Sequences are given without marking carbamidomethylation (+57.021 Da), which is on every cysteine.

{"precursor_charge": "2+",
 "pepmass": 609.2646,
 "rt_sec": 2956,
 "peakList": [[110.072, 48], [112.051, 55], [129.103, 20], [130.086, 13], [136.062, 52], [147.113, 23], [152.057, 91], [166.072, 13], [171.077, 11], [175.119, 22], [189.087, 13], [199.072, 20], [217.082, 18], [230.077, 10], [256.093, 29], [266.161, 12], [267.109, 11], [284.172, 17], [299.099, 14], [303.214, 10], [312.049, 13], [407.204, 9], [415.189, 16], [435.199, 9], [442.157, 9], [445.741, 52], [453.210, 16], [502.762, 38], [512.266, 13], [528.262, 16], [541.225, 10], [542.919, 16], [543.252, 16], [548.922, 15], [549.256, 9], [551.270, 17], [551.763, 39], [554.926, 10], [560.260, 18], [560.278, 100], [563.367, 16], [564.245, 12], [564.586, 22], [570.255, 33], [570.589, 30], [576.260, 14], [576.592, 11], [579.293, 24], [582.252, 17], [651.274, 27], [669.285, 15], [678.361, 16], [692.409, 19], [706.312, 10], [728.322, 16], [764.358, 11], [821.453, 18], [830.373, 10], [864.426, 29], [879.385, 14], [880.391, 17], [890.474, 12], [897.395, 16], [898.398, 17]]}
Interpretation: DNS[Phospho]EEFLKR
Estimated probability: 99%
Modified residues: phosphorylation on S3
Theoretical neutral mass: 1216.5125 Da
Bond coverage: 6 of 8
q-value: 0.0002
Precursor neutral mass: 1216.515 Da
Residues the ladder does not order: D1-N2, F6-L7
Peak annotations: 175.12 y1 | 230.08 b2 | 299.10 b3-H3PO4 | 303.21 y2 | 445.74 y7-H3PO4 2+ | 502.76 y8-H3PO4 2+ | 560.28 p-H3PO4 2+ | 563.37 y4 | 692.41 y5 | 821.45 y6 | 890.47 y7-H3PO4

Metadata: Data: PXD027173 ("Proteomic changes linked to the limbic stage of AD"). Taxon: Homo sapiens. Sample details: material: brain tissue, entorhinal cortex; clinical group: Alzheimer's disease (Braak stage III-IV); extract: Fe(III)-IMAC phosphopeptide enrichment. Digestion: trypsin. Which instrument and fragmentation? Q Exactive HF and HCD.